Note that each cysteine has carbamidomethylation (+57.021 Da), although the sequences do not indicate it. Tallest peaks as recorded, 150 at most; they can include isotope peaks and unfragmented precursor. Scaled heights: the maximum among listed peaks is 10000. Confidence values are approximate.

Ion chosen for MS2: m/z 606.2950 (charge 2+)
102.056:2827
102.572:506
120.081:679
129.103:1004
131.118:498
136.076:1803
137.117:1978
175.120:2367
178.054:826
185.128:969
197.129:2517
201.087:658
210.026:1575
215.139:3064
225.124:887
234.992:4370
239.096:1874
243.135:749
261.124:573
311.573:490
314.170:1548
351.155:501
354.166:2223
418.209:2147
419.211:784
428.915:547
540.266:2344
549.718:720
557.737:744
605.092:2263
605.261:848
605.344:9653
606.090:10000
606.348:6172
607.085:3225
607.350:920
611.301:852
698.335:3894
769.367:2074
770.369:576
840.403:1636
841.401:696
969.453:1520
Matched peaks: 185.13 (y(1)), 314.17 (y(2)), 540.27 (y(4)), 611.30 (y(5)), 698.34 (y(6)), 840.40 (y(8)), 969.45 (y(9)), 243.14 (b(2)), 769.37 (b(8)), 225.12 (b(2)-18), 354.17 (b(3)-18), 102.06 (a(1)), 215.14 (a(2)), 201.09 (internal-EA), 770.37 (b(8) iso1), 841.40 (y(8) iso1)
Top hit: ELEAASAPEER[+10.0083], 0.99
Elemental formula: C43[13C]6H80N10[15N]4O21
Theoretical neutral mass: 1210.5705 Da
Intensity explained: 31%
From protein: Eukaryotic translation initiation factor 4 gamma 3 (EIF4G3, O43432)
Residues: 861-871
Measured neutral mass: 1210.575 Da
Residues the ladder does not order: E1-L2

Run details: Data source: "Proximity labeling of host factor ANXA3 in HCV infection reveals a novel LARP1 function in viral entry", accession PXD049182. The sample: organism: Homo sapiens; hepatitis C virus; strain: Huh7.5; material: cell lysate streptavidin pull-down; extract: biotinylated proteins, streptavidin enrichment, in-gel trypsin digest. The digesting enzyme was trypsin. Instrument: Q Exactive (fragmentation by HCD).